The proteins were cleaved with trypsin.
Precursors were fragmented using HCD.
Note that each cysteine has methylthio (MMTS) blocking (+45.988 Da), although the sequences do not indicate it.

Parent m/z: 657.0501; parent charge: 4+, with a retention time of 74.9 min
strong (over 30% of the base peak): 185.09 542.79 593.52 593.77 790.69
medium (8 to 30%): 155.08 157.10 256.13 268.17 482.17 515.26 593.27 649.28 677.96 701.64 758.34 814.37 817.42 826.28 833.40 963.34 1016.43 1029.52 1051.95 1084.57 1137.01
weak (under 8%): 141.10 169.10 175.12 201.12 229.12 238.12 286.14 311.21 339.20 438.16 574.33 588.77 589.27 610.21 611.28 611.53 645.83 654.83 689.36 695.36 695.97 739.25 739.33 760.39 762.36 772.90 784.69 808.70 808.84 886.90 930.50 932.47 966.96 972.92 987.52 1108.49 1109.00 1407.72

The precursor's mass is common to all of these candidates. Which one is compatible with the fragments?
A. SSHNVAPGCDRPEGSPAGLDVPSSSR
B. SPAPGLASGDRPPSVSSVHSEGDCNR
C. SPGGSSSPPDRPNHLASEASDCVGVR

B, SPAPGLASGDRPPSVSSVHSEGDCNR. b and y ions matched in the spectrum: 1 for A, 24 for B and 3 for C.

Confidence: very high, 99%
Matched peaks: y1 = 175.12; y3 = 438.16; y5 = 610.21; y6 = 739.25; y7 = 826.28; y8 = 963.34; y8++ = 482.17; y15++ = 808.84; y16++ = 886.90; y18++ = 972.92; y19++ = 1016.43; y19+++ = 677.96; y20++ = 1051.95; y20+++ = 701.64; y21++ = 1108.49; y21+++ = 739.33; y22++ = 1137.01; y22+++ = 758.34; y23+++ = 790.69; y23++++ = 593.27; y24+++ = 814.37; b2 = 185.09; b3 = 256.13; b14++ = 645.83; b15++ = 695.36; b3-H2O = 238.12; a2 = 157.10; internal PA-CO = 141.10; internal PG = 155.08; internal PA = 169.10; internal PGL = 268.17; internal APGL = 339.20; y23++++ M+1 = 593.52; y23++++ M+2 = 593.77; y21++ M+1 = 1109.00